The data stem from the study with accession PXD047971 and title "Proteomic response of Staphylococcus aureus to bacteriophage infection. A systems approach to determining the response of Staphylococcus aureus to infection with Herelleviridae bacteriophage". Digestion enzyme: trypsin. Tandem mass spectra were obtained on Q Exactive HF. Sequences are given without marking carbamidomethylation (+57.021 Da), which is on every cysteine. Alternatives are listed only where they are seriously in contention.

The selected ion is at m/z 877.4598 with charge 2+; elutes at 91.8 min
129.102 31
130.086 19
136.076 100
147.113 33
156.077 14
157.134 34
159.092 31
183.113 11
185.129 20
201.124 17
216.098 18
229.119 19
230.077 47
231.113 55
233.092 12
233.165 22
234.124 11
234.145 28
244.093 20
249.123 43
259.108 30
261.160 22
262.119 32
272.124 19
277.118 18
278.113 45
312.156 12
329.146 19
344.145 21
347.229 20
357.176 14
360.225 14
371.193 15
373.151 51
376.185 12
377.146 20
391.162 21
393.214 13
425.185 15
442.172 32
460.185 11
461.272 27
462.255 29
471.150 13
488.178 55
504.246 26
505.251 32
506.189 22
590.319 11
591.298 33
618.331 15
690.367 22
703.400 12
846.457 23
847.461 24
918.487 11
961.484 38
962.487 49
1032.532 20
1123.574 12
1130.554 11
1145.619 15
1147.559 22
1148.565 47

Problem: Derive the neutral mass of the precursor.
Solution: It comes to 1752.905 Da, via (m/z − 1.00728) × 2.

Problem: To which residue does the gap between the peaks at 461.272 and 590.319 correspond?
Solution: That is a gap of 129.047, so it matches glutamate (E) (residue mass 129.043).

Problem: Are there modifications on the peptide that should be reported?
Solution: No, none to report.

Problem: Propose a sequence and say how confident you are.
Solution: AIYNFLNTNLETNVK
Confidence in the match: very high

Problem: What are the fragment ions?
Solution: 129.102 is y1-H2O+, 130.086 is y1-NH3+, 136.076 is Imm-Y, 147.113 is y1+, 157.134 is a2+, 185.129 is b2+, 357.176 is int NLE, 360.225 is y3+, 425.185 is int YNF, 461.272 is y4+, 590.319 is y5+, 591.298 is b5-H2O+, 703.400 is y6+, 918.487 is y8+, 1032.532 is y9+, 1145.619 is y10+

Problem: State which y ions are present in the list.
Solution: y1, y3, y4, y5, y6, y8, y9 and y10.

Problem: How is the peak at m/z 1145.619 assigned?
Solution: You are looking at y10+ at m/z 1145.619, which corresponds to the last 10 residues (LNTNLETNVK), charge 1+.

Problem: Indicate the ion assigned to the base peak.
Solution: Assignment for m/z 136.076: Imm-Y, i.e. the immonium ion of tyrosine.